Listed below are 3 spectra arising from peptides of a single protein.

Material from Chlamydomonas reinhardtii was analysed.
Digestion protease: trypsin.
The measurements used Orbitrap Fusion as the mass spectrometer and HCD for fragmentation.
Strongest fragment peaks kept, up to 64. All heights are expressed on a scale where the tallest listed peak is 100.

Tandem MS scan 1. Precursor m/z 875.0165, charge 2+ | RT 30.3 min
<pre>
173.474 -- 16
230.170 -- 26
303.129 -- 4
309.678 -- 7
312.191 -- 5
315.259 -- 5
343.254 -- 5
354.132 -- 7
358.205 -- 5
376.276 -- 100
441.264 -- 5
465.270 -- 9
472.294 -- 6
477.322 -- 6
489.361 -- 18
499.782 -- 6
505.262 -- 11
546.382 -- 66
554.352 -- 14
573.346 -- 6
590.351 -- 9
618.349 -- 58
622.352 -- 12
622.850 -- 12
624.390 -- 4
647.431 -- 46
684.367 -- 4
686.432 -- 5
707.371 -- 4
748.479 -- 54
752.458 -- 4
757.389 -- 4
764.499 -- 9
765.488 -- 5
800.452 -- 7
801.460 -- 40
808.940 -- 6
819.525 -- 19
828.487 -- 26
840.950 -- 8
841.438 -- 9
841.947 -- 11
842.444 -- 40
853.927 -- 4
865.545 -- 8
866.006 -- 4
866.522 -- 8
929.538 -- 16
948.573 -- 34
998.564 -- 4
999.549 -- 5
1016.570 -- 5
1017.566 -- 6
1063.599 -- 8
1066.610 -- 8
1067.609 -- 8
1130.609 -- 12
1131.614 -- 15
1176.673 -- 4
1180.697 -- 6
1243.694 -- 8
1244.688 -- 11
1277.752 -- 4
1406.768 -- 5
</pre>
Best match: [TMT6plex]-IETIDPVQFTK[TMT6plex], probability 99%
Peak annotations:
mz,ion
376.276,y1
477.322,y2
624.390,y3
752.458,y4
948.573,y6
1063.599,y7
1176.673,y8
1277.752,y9
1406.768,y10
343.254,b1
472.294,b2
573.346,b3
686.432,b4
801.460,b5
315.259,a1
866.006,precursor-18^2+
230.170,tag ion

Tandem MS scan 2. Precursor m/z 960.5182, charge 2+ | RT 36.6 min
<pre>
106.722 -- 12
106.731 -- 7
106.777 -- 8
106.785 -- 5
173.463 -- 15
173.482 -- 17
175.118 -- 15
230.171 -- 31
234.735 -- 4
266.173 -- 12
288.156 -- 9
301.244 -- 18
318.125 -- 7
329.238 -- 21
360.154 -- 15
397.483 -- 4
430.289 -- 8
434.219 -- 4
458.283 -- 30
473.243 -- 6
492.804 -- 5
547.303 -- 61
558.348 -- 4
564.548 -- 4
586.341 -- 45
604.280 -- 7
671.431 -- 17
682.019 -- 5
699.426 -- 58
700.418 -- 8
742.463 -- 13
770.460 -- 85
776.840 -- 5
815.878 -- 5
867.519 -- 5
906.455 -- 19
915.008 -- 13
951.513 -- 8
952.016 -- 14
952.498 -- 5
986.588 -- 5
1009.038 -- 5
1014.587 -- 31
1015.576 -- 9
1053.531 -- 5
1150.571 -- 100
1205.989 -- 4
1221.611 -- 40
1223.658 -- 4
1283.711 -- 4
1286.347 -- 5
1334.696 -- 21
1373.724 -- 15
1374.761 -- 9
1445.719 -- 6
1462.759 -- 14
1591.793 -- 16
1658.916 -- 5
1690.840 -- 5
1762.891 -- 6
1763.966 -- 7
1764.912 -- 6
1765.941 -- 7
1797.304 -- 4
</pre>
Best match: [TMT6plex]-VEQLAPFPFDLVC[Carbamidomethyl]R, probability 99%
Peak annotations:
mz,ion
175.118,y1
434.219,y3
547.303,y4
906.455,y7
1053.531,y8
1150.571,y9
1221.611,y10
1334.696,y11
1462.759,y12
1591.793,y13
329.238,b1
458.283,b2
586.341,b3
699.426,b4
770.460,b5
867.519,b6
1014.587,b7
1373.724,b10
318.125,y2-17
1445.719,y12-17
301.244,a1
430.289,a2
558.348,a3
671.431,a4
742.463,a5
986.588,a7
951.513,precursor-18^2+
952.016,precursor-17^2+
360.154,int(PFD)
473.243,int(PFDL)
604.280,int(PFPFD)
230.171,tag ion

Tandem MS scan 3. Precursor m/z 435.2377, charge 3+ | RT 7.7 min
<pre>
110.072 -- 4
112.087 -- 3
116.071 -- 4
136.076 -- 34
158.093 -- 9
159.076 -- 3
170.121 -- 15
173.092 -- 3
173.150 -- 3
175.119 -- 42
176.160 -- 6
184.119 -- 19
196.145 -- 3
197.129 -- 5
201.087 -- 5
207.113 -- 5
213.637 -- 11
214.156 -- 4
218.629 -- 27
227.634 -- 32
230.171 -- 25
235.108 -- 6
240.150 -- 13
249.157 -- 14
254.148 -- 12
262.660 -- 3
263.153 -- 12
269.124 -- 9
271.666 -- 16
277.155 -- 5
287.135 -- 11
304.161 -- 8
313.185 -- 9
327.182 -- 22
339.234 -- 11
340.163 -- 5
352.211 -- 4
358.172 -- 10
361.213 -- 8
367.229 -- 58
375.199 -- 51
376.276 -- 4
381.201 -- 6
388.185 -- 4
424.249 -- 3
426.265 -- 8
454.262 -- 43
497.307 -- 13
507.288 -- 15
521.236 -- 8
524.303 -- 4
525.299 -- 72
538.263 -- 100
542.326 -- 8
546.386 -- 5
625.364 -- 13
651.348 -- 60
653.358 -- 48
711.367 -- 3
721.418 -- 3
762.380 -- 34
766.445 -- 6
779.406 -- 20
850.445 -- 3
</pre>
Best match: [TMT6plex]-HSAQLYAER, probability 99%
Peak annotations:
mz,ion
175.119,y1
304.161,y2
375.199,y3
538.263,y4
651.348,y5
779.406,y6
850.445,y7
367.229,b1
184.119,b1^2+
454.262,b2
227.634,b2^2+
525.299,b3
263.153,b3^2+
653.358,b4
327.182,b4^2+
766.445,b5
158.093,y1-17
287.135,y2-17
358.172,y3-17
521.236,y4-17
762.380,y6-17
381.201,y6-18^2+
218.629,b2-18^2+
507.288,b3-18
254.148,b3-18^2+
339.234,a1
426.265,a2
497.307,a3
625.364,a4
159.076,int(SA)
173.092,int(AE-28)
201.087,int(AE)
207.113,int(YA-28)
235.108,int(YA)
277.155,int(LY)
313.185,int(AQL)
110.072,H immonium
112.087,R-17 immonium
136.076,Y immonium
230.171,tag ion

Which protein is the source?
2-oxoglutarate dehydrogenase, mitochondrial (CHLRE_12g537200v5, A0A2K3D581).

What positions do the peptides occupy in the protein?
IETIDPVQFTK (232-242), HSAQLYAER (532-540), VEQLAPFPFDLVCR (945-958).

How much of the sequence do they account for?
34 of its 1042 residues (3%).